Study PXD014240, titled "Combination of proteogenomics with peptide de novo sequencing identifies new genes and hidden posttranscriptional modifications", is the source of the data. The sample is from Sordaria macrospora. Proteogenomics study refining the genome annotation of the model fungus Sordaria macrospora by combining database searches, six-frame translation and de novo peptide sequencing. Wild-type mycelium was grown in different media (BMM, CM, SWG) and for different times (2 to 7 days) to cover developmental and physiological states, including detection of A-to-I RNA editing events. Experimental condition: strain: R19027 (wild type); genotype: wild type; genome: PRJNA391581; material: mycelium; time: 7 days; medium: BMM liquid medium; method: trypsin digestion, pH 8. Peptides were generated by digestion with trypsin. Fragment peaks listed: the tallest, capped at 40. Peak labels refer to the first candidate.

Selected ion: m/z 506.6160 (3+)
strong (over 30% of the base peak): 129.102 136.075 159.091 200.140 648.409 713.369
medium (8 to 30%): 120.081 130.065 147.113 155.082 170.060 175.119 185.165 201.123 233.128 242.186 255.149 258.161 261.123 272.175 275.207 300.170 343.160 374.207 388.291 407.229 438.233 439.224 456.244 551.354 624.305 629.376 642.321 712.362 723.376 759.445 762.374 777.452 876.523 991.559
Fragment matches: 648.409 is y5, 159.091 is immonium W, 129.102 is y1-H2O, 136.075 is immonium Y, 343.160 is b3, 261.123 is internal PY, 759.445 is y6-H2O, 777.452 is y6, 272.175 is internal IW-CO, 876.523 is y7, 275.207 is y2, 438.233 is b4-H2O, 242.186 is internal LK, 374.207 is internal PYL, 388.291 is y3, 147.113 is y1, 456.244 is b4, 233.128 is internal PY-CO, 300.170 is internal IW, 551.354 is y4, 723.376 is b6-H2O, 642.321 is b5
Interpretation: QDVIWVEPYLKK - very strong, 99%
Modified residues: none | Formula: C73H112N16O19 | Monoisotopic mass: 1516.8290 Da | Share of listed intensity explained: 64% | Bonds covered: 9 of 11 | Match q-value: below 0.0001 | Precursor neutral mass: 1516.826 Da